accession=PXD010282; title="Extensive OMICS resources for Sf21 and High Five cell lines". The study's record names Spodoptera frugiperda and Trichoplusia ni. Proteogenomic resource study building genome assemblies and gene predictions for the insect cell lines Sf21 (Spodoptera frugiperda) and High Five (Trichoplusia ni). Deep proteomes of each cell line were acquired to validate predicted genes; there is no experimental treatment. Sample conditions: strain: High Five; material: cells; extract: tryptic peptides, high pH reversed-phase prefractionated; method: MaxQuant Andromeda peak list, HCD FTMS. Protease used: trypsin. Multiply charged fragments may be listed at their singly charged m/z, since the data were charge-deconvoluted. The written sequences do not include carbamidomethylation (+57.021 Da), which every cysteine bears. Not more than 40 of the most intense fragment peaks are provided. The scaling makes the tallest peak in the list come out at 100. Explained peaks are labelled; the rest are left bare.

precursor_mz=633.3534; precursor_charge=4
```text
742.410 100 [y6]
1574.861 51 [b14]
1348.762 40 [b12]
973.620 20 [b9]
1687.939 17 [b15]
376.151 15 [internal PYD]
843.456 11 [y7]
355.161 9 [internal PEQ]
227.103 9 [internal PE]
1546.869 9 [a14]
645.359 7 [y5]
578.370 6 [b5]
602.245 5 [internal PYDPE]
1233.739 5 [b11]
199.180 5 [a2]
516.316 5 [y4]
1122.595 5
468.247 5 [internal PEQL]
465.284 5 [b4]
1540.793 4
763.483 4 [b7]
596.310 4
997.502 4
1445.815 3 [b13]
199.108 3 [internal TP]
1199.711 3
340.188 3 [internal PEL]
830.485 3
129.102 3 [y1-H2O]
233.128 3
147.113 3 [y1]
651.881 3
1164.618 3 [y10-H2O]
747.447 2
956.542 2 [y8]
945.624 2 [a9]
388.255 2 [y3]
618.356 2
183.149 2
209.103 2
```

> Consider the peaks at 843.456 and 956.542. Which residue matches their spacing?
Observed 113.086, residue mass 113.084, matched to leucine or isoleucine (L/I).

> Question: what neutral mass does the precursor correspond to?
The value is 2529.384 Da, the product of (m/z − 1.00728) and 4.

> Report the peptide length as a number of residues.
Residue count: 22.

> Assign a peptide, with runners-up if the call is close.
{"LITHLGKPIPYDPELTPEQLQK": "firm, 99%"}

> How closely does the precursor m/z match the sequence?
A theoretical m/z of 633.3533 puts the error at +0.1 ppm.